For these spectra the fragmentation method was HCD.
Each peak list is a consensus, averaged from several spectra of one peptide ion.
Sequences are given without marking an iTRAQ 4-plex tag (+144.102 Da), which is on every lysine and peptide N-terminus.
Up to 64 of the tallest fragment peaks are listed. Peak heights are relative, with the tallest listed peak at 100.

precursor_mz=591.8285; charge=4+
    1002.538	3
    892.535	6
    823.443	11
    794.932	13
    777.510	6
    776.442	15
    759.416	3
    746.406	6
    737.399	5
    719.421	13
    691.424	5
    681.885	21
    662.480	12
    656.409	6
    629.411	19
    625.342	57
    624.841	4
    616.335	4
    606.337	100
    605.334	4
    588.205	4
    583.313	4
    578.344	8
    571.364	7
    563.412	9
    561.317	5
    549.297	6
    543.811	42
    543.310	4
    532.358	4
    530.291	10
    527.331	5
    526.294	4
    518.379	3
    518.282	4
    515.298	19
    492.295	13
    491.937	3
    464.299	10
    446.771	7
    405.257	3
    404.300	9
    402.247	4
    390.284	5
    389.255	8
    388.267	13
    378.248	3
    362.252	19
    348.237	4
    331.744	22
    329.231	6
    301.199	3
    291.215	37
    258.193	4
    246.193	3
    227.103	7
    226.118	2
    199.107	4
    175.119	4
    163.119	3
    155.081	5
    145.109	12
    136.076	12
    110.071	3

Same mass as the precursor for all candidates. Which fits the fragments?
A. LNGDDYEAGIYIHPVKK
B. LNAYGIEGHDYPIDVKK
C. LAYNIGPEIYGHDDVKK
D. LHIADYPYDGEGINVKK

Candidate C. A count of matched b and y ions gives 5 for A, 11 for B, 24 for C and 6 for D.

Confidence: 99%
Ion assignments: 291.22 y1, 563.41 y2, 662.48 y3, 331.74 y3++, 777.51 y4, 389.26 y4++, 892.54 y5, 446.77 y5++, 515.30 y6++, 543.81 y7++, 625.34 y8++, 681.89 y9++, 746.41 y10++, 794.93 y11++, 530.29 y11+++, 823.44 y12++, 549.30 y12+++, 258.19 b1, 329.23 b2, 492.30 b3, 606.34 b4, 719.42 b5, 776.44 b6, 1002.54 b8, 616.34 y8-H2O++, 737.40 y10-H2O++, 759.42 b6-NH3, 464.30 a3, 578.34 a4, 691.42 a5, 155.08 internal-GP, 199.11 internal-PE-CO, 227.10 internal-PE, 110.07 imm(H), 136.08 imm(Y), 145.11 cleaved tag